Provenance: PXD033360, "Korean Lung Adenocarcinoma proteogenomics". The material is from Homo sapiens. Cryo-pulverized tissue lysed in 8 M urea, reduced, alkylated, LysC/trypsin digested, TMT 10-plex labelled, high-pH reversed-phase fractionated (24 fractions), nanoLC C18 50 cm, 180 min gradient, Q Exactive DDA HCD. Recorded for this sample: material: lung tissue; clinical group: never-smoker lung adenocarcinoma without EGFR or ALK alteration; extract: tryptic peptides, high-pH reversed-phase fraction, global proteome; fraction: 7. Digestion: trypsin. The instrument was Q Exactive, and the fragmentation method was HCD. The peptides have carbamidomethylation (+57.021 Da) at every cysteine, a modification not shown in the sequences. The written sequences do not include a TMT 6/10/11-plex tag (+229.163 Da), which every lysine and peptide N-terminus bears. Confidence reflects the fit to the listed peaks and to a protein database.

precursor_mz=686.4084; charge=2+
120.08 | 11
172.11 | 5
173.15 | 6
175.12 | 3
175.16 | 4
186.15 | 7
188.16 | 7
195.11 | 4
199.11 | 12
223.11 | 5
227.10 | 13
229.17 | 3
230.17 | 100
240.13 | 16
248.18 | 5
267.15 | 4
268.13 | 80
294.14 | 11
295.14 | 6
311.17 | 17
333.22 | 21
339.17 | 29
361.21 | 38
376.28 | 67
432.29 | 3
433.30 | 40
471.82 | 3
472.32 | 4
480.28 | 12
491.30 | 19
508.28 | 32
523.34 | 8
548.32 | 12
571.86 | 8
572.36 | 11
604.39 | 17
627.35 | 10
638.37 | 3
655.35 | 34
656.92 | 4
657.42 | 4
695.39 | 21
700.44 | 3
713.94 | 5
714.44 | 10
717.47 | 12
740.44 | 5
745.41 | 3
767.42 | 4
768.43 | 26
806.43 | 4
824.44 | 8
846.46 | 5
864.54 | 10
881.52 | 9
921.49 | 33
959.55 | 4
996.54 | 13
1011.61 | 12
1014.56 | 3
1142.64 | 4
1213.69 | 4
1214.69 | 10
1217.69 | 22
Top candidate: MFFLIDK
Estimated confidence: 99%
Molecular formula: C61[13C]8H108N10[15N]2O14S
Monoisotopic mass: 1370.8038 Da
Precursor error: -1.1 ppm
Intensity explained: 49%
Bond coverage: 6 of 6
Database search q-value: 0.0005
Source protein: Interferon-induced GTP-binding protein Mx1 (MX1, P20591)
Neutral mass: 1370.802 Da
Order not shown by the fragments: none
Assignments: 120.08 = immonium F, 230.17 = cleaved tag, 333.22 = a1, 361.21 = b1, 376.28 = y1, 480.28 = a2, 491.30 = y2, 508.28 = b2, 604.39 = y3, 627.35 = a3, 655.35 = b3, 700.44 = y4-NH3, 717.47 = y4, 740.44 = a4, 768.43 = b4, 864.54 = y5, 881.52 = b5, 996.54 = b6, 1011.61 = y6